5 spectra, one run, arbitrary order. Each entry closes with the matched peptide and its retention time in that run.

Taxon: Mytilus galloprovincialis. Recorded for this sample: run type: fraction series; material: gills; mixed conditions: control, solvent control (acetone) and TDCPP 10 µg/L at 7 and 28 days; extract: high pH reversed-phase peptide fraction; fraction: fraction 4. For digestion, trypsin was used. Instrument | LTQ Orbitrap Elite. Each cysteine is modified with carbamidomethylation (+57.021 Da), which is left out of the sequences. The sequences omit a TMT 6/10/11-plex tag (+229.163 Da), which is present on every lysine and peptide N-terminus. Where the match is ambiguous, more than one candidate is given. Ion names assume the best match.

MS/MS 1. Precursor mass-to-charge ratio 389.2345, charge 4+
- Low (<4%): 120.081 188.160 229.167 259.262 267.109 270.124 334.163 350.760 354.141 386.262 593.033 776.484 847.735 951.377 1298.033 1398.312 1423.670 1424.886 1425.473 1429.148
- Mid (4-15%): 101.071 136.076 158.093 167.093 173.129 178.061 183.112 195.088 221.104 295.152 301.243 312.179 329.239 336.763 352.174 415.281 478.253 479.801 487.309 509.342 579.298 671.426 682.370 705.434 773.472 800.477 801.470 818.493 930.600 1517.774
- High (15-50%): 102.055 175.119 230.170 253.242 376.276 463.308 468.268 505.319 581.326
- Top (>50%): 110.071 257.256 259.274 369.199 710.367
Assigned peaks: Q immonium = 101.071 | E immonium = 102.055 | H immonium = 110.071 | y1-NH3 = 158.093 | y1 = 175.119 | cleaved tag = 230.170 | y2-NH3 = 295.152 | y2 = 312.179 | b2^2 = 350.760 | y3-NH3 = 352.174 | y3 = 369.199 | b3^2 = 415.281 | y4 = 468.268 | b4^2 = 479.801 | y5-NH3 = 579.298
Candidate: KLEEQVGHR [very high]
RT (min): 40.2

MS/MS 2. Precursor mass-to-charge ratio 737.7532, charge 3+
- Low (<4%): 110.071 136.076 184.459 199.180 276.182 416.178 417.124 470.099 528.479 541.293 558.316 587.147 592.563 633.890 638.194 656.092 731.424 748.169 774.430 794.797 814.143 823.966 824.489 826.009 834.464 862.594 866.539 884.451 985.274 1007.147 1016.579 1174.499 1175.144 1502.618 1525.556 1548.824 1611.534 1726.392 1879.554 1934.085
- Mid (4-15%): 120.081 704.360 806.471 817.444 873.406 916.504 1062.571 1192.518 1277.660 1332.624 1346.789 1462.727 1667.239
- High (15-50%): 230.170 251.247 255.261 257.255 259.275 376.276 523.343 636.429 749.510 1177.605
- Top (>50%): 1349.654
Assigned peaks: F immonium = 120.081 | Y immonium = 136.076 | cleaved tag = 230.170 | y1 = 376.276 | internal-EDGD = 417.124 | y2 = 523.343 | b3-NH3 = 541.293 | b3 = 558.316 | y3 = 636.429 | b4-NH3 = 704.360 | y4 = 749.510 | a5 = 806.471 | b5-NH3 = 817.444 | b5 = 834.464 | y5 = 862.594 | b6-NH3 = 916.504 | b7 = 1062.571 | b8 = 1177.605 | b10-NH3 = 1332.624 | b10 = 1349.654 | b11 = 1462.727
Candidate: GRDYIVEDGDIILFK [very high]
RT (min): 157.5

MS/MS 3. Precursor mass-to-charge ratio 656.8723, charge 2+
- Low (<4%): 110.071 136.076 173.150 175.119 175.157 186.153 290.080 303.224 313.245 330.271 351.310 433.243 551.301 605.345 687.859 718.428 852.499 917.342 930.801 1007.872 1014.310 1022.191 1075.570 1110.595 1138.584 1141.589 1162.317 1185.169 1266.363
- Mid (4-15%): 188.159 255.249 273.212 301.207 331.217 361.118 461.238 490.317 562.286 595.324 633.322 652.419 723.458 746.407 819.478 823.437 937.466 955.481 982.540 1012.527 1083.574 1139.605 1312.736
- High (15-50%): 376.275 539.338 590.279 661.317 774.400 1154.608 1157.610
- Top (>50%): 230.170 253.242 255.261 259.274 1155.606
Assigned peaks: Y immonium = 136.076 | cleaved tag = 230.170 | a1 = 273.212 | b1 = 301.207 | internal-CEA = 361.118 | y1 = 376.275 | a2 = 433.243 | b2 = 461.238 | y2 = 539.338 | a3 = 562.286 | b3 = 590.279 | a4 = 633.322 | y3 = 652.419 | b4 = 661.317 | y4 = 723.458 | a5 = 746.407 | b5 = 774.400 | y5 = 852.499 | b6 = 937.466 | y6 = 1012.527 | prec = 1312.736
Candidate: ACEAIYK [very high]
RT (min): 82.6

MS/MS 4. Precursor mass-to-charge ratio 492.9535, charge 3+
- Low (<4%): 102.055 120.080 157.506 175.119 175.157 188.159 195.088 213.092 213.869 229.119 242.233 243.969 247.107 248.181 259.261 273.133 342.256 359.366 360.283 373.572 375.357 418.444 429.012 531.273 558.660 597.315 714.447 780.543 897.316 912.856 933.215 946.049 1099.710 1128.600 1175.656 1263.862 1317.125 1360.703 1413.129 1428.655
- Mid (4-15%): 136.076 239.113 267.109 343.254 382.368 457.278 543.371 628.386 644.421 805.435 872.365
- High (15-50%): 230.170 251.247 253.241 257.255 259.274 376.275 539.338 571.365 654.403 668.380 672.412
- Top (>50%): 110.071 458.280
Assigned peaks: E immonium = 102.055 | H immonium = 110.071 | Y immonium = 136.076 | internal-DI = 229.119 | cleaved tag = 230.170 | internal-TH = 239.113 | internal-HE = 267.109 | b1 = 343.254 | y1 = 376.275 | b2 = 458.280 | y2 = 539.338 | a3 = 543.371 | b3 = 571.365 | a4 = 644.421 | b4-H2O = 654.403 | y3 = 668.380 | b4 = 672.412 | y4 = 805.435
Candidate: LDITHEYK [very high]
RT (min): 98.7

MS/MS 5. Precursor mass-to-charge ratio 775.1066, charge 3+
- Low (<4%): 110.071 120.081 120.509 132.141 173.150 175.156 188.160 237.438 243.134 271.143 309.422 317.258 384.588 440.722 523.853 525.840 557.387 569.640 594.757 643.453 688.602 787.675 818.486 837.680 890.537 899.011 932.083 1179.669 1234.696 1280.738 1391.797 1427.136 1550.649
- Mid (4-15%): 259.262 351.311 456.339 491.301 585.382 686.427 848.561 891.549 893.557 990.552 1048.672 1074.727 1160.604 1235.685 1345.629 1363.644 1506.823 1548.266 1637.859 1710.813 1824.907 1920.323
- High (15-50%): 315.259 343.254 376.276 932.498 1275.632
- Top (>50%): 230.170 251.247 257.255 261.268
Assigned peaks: cleaved tag = 230.170 | a1 = 315.259 | b1 = 343.254 | y1 = 376.276 | b2 = 456.339 | y2 = 491.301 | a3 = 557.387 | b3 = 585.382 | b4 = 686.427 | y3 = 848.561 | b6 = 932.498 | y5 = 1048.672 | b8 = 1160.604 | b9 = 1275.632 | y8 = 1391.797 | y9 = 1506.823 | y10 = 1637.859
Candidate: LIETMDLDDSLKDK [very high]
RT (min): 157.2